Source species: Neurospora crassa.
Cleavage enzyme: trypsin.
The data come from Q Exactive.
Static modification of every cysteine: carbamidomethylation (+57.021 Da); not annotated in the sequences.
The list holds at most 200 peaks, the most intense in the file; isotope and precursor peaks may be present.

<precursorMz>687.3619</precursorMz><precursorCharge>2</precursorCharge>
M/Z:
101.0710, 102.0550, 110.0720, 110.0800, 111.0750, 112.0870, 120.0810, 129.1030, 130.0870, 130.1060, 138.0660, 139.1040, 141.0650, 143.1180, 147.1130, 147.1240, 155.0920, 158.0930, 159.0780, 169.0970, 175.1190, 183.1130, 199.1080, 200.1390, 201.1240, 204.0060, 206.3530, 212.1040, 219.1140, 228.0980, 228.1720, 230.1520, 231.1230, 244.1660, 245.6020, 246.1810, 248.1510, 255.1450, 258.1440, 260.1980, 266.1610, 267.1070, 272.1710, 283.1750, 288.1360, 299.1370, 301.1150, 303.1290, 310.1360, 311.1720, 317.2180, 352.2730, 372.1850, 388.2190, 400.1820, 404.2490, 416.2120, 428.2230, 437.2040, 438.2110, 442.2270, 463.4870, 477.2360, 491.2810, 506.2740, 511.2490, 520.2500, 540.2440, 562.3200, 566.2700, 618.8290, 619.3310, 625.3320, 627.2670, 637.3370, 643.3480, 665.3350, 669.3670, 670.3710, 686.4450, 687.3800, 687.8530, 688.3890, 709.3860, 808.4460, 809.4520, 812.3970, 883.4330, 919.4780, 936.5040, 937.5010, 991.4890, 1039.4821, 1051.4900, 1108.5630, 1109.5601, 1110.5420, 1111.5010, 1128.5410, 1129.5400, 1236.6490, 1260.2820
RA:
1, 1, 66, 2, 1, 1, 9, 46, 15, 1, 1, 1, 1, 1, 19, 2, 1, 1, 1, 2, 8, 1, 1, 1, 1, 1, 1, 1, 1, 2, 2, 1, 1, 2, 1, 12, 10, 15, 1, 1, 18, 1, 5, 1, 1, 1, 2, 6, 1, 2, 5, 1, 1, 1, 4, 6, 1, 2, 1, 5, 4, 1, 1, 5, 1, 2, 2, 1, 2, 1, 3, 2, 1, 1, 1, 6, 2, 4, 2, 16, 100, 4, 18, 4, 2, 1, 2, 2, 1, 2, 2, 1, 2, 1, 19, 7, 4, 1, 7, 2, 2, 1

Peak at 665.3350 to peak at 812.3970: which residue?
The two peaks differ by 147.0620; this matches phenylalanine (F), residue mass 147.0684.

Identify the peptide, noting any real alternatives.
HKGDQVFASSAVK
P(correct): 99%

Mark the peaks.
imm Q = 101.07, imm H = 110.07, imm H isotope = 111.08, imm F = 120.08, y1-H2O = 129.10, y1-NH3 = 130.09, y1-H2O isotope = 130.11, internal AS-H2O = 141.07, y1 = 147.11, internal AS = 159.08, internal FA = 219.11, y2-H2O = 228.17, y2 = 246.18, b2-H2O = 248.15, internal SAV = 258.14, b2 = 266.16, internal GDQ = 301.12, y3 = 317.22, internal GDQV = 400.18, y4 = 404.25, b4 = 438.21, b8++ = 442.23, b9-NH3++ = 477.24, y5 = 491.28, b10-H2O++ = 520.25, y6 = 562.32, b5 = 566.27, y12++ = 618.83, y12++ isotope = 619.33, a6 = 637.34, b6 = 665.34, y7 = 709.39, y8 = 808.45, y8 isotope = 809.45, b7 = 812.40, b8 = 883.43, y9-NH3 = 919.48, y9 = 936.50, y9 isotope = 937.50, b10-H2O = 1039.48, y11 = 1108.56, y11 isotope = 1109.56, b11-H2O = 1110.54, b11-NH3 = 1111.50, b11 = 1128.54, b11 isotope = 1129.54, y12 = 1236.65

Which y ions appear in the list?
y1, y2, y3, y4, y5, y6, y7, y8, y9, y11 and y12.

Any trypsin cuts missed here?
The peptide has 1, after K2.